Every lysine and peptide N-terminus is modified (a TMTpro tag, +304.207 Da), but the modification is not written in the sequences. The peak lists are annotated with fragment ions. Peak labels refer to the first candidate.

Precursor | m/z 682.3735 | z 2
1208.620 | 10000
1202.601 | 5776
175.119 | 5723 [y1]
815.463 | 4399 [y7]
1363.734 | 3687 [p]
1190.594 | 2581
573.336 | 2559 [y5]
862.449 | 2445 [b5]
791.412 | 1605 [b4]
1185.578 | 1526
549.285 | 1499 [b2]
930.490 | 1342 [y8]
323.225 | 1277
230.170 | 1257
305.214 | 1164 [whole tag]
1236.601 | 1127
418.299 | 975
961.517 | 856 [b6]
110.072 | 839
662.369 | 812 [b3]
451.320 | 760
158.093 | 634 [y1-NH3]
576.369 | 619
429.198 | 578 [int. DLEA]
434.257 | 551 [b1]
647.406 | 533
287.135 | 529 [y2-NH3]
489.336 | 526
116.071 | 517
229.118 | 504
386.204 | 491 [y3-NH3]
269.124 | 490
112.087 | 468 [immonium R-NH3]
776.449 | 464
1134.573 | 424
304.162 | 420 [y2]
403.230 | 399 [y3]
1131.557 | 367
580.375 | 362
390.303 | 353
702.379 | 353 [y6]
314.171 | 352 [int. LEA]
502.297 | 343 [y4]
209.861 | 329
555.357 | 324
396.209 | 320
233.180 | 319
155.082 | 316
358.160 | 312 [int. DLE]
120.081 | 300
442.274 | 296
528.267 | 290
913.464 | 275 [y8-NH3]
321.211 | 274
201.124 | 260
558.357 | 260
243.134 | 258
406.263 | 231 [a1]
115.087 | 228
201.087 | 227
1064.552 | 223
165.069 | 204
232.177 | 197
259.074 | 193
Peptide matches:
  EDLEAVVER (prob. 0.99)
PTMs: only the fixed ones | Intensity explained: 47% | Neutral mass: 1362.732 Da | Order taken from the database: none

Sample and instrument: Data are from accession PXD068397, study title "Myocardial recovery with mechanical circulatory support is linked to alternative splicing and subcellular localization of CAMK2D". In terms of species, the sample is from Homo sapiens. Enzyme used for proteolysis: trypsin. Instrument for these spectra: Q Exactive HF-X. Fragment peaks have been charge-reduced to 1+ wherever their charge could be determined.